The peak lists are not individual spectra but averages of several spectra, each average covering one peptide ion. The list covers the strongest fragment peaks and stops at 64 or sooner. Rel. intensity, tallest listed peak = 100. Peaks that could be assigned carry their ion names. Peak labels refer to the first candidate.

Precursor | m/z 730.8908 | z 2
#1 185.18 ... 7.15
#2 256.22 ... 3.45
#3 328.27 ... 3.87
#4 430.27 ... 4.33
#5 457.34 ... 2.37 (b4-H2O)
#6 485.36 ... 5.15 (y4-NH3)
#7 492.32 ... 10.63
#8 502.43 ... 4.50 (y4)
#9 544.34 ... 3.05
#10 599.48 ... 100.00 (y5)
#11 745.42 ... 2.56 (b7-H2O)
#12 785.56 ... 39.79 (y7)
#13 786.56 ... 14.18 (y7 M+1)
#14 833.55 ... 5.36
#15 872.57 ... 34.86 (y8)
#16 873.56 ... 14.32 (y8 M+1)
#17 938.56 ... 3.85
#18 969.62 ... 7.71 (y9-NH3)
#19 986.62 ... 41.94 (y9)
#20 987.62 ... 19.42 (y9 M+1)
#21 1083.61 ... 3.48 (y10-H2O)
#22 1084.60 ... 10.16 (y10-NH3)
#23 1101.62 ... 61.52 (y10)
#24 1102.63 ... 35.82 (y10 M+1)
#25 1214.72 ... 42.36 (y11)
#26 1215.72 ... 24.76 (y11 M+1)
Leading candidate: FVIDNSSVPVVER 0.99
PTMs: none | Elemental formula: C65H105N17O21 | Calculated mass: 1459.7671 Da | Share of listed intensity explained: 92% | Residues the ladder does not order: F1-V2, S7-V8, V10-R13

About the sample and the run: Species: Zea mays. The experiment used HCD for fragmentation. MS2 resolution: low (0.5 m/z tolerance).